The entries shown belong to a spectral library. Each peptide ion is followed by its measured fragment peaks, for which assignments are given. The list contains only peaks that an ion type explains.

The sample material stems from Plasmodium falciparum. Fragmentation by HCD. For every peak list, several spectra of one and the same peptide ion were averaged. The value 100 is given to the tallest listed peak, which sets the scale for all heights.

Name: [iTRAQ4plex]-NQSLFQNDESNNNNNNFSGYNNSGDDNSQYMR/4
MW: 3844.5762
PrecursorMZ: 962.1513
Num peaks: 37
101.071 16 imm. Q
102.055 11 imm. E
136.076 100 imm. Y
145.108 21 tag ion
175.119 40 y1
184.072 34 int(SN-H2O)
202.082 22 int(SN)
216.098 14 int(QS)
229.094 51 int(NN)
230.078 39 int(ND)
243.109 14 int(QN)
245.077 11 int(DE)
259.153 27 b1
276.134 15 int(FQ)
278.114 12 int(YN)
306.160 22 y2
341.109 11 int(NDE-H2O)
343.136 11 int(NNN)
359.119 13 int(NDE)
387.212 21 b2
456.234 24 b3-H2O
469.224 33 y3
474.243 45 b3
559.336 16 a4
569.319 50 b4-H2O
587.330 81 b4
597.282 12 y4
684.314 20 y5
734.398 53 b5
798.358 32 y6
862.458 28 b6
913.383 27 y7
976.495 14 b7
1085.434 43 y9
1091.528 11 b8
1172.466 22 y10
1286.512 11 y11
Confidence: 99%

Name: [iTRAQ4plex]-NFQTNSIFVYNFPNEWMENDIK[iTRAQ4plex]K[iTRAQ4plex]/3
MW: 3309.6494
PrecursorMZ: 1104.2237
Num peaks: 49
136.076 55 imm. Y
145.107 13 tag ion
159.092 9 imm. W
212.104 26 int(PN)
219.150 13 int(FV-CO)
247.145 12 int(FV)
259.152 25 b1
278.114 28 int(YN)
291.216 42 y1
338.753 41 y3²⁺
341.146 46 int(PNE)
377.182 16 int(FQT)
406.220 18 b2
425.182 9 int(YNF)
453.288 10 y5²⁺
506.284 12 a3
524.251 9 int(FVYN)
527.226 10 int(PNEW)
534.280 53 b3
563.414 43 y2
583.332 14 y7²⁺
617.318 13 b4-H2O
635.328 19 b4
676.370 23 y8²⁺
676.501 45 y3
740.889 9 y9²⁺
749.371 40 b5
791.530 15 y4
797.914 10 y10²⁺
808.413 13 a6
818.392 45 b6-H2O
836.404 66 b6
837.930 14 y11-NH3²⁺
838.424 16 y11-NH3²⁺ isotope
846.438 100 y11²⁺
905.573 25 y5
919.972 29 y12²⁺
931.478 55 b7-H2O
949.489 78 b7
976.991 10 y13²⁺
1034.615 30 y6
1058.516 13 y14²⁺
1079.529 9 b8-NH3
1096.556 77 b8
1165.653 28 y7
1181.598 9 y16²⁺
1195.630 34 b9
1351.738 17 y8
1691.871 10 y11
Confidence: 99%

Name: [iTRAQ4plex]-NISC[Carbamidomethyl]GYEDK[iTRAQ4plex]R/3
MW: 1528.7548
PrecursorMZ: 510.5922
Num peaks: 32
133.043 6 imm. C(cam)
136.076 26 imm. Y
145.108 19 tag ion
158.093 4 y1-NH3
175.119 23 y1
224.162 100 y2²⁺
231.158 4 a1
248.070 3 int(SC[Carbamidomethyl])
259.153 22 b1
281.676 10 y3²⁺
344.242 4 a2
372.237 8 b2
430.291 3 y2-NH3
441.259 5 b3-H2O
447.317 31 y2
456.239 3 y6²⁺
459.270 6 b3
504.589 3 precursor-H2O³⁺
504.920 5 precursor-NH3³⁺
536.254 7 y7²⁺
545.317 3 y3-NH3
562.344 4 y3
579.770 22 y8²⁺
636.313 11 y9²⁺
674.362 3 y4-NH3
676.320 10 b5
691.387 5 y4
839.387 3 b6
911.471 7 y6
1071.502 5 y7
1083.457 9 b8
1158.533 13 y8
Confidence: 99%